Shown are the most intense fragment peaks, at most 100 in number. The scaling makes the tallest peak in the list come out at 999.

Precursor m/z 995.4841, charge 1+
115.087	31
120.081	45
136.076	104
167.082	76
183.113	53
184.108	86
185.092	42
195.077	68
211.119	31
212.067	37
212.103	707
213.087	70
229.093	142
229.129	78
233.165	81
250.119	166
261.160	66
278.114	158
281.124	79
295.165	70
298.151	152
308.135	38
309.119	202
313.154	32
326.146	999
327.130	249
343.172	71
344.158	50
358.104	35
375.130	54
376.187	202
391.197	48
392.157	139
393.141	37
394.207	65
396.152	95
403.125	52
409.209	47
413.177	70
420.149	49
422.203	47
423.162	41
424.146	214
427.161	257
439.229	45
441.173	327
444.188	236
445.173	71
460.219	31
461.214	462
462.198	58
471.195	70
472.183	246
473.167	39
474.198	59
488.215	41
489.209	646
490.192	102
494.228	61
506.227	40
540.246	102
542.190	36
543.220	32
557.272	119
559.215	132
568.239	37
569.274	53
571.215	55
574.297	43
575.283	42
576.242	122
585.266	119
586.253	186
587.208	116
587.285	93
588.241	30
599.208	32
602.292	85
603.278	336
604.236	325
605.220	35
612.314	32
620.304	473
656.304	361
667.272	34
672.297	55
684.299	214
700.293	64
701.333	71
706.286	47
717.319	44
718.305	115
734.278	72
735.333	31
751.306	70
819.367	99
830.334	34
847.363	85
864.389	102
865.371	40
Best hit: IFDPNNYL
Probability correct: 0.99
Other candidates: none close
PTMs: none; Calculated mass: 994.4760 Da; Intensity explained: 19%; Bonds covered: 5 of 7; Protein match: Apolipoprotein B-100 (APOB, P04114); Organism: Homo sapiens; Observed mass: 994.477 Da
What each peak is: y2 295.17, y3 409.21, y5 620.30, y6 735.33, b2 261.16, b3 376.19, b5 587.29, b6 701.33, b7 864.39, y3-H2O 391.20, y4-NH3 506.23, y5-NH3 603.28, y6-H2O 717.32, y6-NH3 718.31, y7-NH3 865.37, b5-H2O 569.27, b6-NH3 684.30, b7-NH3 847.36, a2 233.17, Imm-F 120.08, Imm-Y 136.08

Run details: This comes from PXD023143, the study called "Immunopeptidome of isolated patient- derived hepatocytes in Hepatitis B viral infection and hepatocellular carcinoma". The biological source of the sample is Homo sapiens. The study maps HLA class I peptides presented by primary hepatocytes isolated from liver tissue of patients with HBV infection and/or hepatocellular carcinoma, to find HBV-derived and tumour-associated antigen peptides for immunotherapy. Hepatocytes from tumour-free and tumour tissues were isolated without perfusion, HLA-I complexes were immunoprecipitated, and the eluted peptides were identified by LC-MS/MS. Sample conditions: extract: HLA-I bound peptides (immunoprecipitation). Enzyme: none (no digestion step). Run on Orbitrap Fusion Lumos, fragmented with HCD.